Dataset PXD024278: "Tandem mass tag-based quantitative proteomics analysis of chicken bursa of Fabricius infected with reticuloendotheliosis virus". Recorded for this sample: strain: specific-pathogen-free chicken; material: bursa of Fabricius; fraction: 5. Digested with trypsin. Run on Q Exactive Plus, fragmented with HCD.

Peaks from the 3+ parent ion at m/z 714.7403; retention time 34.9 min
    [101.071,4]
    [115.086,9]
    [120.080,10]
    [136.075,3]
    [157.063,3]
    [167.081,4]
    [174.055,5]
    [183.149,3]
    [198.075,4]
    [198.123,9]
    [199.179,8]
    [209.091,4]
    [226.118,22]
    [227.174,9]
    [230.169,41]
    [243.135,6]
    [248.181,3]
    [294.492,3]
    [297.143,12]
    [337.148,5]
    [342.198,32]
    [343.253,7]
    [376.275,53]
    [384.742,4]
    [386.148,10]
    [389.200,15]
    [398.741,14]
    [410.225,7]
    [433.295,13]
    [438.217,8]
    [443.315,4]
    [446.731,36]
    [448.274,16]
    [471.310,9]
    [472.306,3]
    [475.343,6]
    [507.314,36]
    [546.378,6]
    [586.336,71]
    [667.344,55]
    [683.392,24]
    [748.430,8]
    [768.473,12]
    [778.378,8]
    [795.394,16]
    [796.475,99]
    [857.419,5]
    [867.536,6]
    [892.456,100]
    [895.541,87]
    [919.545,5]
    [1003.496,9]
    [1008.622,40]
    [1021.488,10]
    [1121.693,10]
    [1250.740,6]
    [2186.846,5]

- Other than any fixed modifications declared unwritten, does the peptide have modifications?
  Yep: a TMT 6/10/11-plex tag on the N-terminus, carbamidomethylation on C12 and a TMT 6/10/11-plex tag on K14.

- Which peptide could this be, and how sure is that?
  - (tmt)-LQDPLVLLEPQC(cam)MK(tmt) 99%

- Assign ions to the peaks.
  376.275 y1; 507.314 y2; 667.344 y3; 795.394 y4; 892.456 y5; 446.731 y5++; 1021.488 y6; 343.253 b1; 471.310 b2; 586.336 b3; 683.392 b4; 796.475 b5; 895.541 b6; 1008.622 b7; 1121.693 b8; 1250.740 b9; 778.378 y4-NH3; 438.217 y5-NH3++; 1003.496 y6-H2O; 443.315 a2; 768.473 a5; 198.123 int PQ-CO; 199.179 int LL-CO; 226.118 int PQ; 227.174 int LL; 243.135 int LE; 386.148 int PQC(cam); 101.071 imm. Q; 230.169 cleaved tag

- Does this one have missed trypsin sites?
  None.

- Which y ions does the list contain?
  y1, y2, y3, y4, y5 and y6.